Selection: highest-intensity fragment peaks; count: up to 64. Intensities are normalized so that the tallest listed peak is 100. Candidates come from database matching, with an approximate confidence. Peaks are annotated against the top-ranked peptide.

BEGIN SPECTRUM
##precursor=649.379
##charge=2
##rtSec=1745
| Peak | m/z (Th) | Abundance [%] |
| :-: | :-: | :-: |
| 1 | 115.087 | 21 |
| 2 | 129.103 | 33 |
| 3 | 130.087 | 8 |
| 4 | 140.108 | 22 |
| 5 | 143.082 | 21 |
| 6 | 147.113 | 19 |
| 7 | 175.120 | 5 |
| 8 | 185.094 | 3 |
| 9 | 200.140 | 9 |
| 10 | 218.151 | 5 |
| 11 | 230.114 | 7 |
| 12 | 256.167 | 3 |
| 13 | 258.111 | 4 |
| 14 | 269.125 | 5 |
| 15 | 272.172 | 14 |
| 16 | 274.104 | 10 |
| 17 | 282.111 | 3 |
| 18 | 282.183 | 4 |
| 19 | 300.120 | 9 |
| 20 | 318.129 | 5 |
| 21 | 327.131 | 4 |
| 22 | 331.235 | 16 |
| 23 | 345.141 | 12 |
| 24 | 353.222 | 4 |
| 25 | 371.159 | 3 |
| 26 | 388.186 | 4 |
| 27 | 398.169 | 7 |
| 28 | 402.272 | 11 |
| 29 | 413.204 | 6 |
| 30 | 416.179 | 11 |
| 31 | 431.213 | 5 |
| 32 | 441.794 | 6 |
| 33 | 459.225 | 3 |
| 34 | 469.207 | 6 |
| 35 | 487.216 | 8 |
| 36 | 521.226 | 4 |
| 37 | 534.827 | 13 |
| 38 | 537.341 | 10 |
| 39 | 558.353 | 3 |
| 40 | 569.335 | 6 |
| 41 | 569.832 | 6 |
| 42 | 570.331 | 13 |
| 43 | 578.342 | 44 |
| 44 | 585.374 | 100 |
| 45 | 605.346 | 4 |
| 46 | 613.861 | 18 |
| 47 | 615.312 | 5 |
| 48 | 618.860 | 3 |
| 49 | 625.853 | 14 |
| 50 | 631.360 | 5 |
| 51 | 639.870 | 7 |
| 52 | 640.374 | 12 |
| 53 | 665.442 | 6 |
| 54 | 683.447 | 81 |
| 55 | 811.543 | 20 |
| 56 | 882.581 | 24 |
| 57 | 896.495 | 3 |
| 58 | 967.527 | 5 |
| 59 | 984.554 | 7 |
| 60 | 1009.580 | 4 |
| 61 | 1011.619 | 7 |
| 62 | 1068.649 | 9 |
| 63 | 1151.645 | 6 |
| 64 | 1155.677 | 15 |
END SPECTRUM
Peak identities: [(683.447, "y5"), (578.342, "y10++"), (129.103, "y1-H2O"), (882.581, "y7"), (143.082, "b2"), (115.087, "a2"), (811.543, "y6"), (147.113, "y1"), (613.861, "y11++"), (331.235, "y2"), (1155.677, "y10"), (534.827, "y9++"), (640.374, "parent-H2O++"), (345.141, "int(ASGE)"), (416.179, "b5"), (402.272, "y3"), (274.104, "int(SGE)"), (537.341, "int(PK[Propionyl]AK[Propionyl])"), (1068.649, "y9"), (200.140, "int(AK)"), (130.087, "y1-NH3"), (487.216, "b6"), (398.169, "b5-H2O"), (230.114, "b3"), (1011.619, "y8"), (569.832, "y10-NH3++"), (1151.645, "b11"), (469.207, "b6-H2O"), (569.335, "y10-H2O++"), (441.794, "y7++"), (615.312, "b7"), (967.527, "b10"), (269.125, "b4-H2O"), (605.346, "y11-NH3++"), (282.183, "int(PK[Propionyl])"), (258.111, "int(GEA)"), (353.222, "int(PK[Propionyl]A)"), (388.186, "a5"), (459.225, "a6"), (256.167, "int(K[Propionyl]A)"), (896.495, "b9")]
Peptide matches:
1) AASGEAKPK[Propionyl]AK[Propionyl]K [90%]
Modifications: propionylation on K9 and propionylation on K11
Monoisotopic mass: 1296.7402 Da
Explained intensity: 67%
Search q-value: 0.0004
Neutral mass: 1296.743 Da
Residues whose order the peaks leave open: P8-K9

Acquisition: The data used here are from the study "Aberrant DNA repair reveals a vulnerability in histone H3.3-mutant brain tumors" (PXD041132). The analysed material came from Homo sapiens. Proteins were subjected to digestion with trypsin. The instrument in this experiment was Q Exactive HF; ions were fragmented by HCD.